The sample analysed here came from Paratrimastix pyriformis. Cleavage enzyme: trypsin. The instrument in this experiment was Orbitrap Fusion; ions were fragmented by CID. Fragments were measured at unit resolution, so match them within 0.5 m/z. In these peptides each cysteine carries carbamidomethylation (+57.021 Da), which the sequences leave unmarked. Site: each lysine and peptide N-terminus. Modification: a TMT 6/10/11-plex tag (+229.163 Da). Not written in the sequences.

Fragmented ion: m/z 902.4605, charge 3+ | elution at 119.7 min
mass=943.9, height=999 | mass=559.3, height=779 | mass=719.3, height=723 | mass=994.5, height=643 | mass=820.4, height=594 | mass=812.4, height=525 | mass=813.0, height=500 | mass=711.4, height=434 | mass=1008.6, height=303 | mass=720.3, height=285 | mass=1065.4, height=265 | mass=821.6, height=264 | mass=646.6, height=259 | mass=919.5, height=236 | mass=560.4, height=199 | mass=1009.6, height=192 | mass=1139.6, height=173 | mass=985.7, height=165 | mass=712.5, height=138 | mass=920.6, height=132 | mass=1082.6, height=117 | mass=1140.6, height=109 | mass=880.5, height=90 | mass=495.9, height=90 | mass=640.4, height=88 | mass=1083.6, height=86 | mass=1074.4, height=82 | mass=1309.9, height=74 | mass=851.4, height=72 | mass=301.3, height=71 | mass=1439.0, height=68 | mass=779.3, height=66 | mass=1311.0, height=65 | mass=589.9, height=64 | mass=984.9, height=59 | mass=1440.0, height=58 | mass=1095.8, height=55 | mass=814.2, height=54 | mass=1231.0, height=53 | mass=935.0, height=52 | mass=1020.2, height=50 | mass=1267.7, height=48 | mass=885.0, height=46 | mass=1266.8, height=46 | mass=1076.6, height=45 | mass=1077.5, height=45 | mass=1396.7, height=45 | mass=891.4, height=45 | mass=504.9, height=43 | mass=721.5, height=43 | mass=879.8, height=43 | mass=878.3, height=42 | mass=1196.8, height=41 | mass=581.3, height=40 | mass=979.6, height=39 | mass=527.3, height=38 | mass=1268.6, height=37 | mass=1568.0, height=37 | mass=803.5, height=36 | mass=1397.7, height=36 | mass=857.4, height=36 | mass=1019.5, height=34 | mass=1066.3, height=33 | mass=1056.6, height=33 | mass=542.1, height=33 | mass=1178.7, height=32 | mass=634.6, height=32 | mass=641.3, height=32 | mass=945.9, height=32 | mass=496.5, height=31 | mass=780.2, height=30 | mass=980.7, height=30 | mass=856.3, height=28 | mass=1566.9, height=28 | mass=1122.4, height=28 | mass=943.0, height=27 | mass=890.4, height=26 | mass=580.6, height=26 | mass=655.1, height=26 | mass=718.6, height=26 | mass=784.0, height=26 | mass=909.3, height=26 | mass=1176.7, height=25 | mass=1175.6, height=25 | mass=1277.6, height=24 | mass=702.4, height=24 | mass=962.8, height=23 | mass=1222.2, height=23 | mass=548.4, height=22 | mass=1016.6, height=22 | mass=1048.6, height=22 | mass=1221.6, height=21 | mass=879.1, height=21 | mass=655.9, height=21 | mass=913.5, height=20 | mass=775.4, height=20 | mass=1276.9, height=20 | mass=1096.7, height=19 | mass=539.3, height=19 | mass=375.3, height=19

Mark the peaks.
b_16++ (943.9); y_5 (559.3); y_6 (719.3); b_17++ (994.5); y_7 (820.4); b_14++ (812.4); b_5 (711.4); b_8 (1008.6); y_6 13C (720.3); b_11-H2O++ (646.6); y_8 (919.5); y_5 13C (560.4); b_8 13C (1009.6); y_10 (1139.6); b_5 13C (712.5); y_8 13C (920.6); y_9 (1082.6); y_10 13C (1140.6); b_4 (640.4); y_9 13C (1083.6); b_18++ (1074.4); b_1 (301.3); b_9 (1095.8); y_11 (1267.7); y_12 (1396.7); b_10 (1196.8); b_3 (527.3); y_11 13C (1268.6); y_12 13C (1397.7); b_10-H2O (1178.7); b_4 13C (641.3); b_13 (1566.9); b_13++ (784.0); b_9 13C (1096.7); y_3 (375.3)

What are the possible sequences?
APELAPTVSTLEQGYVTCPSEAR (confidence 99%)

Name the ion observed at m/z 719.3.
For m/z 719.3, the assignment is y_6: the last 6 residues (CPSEAR), charge 1+.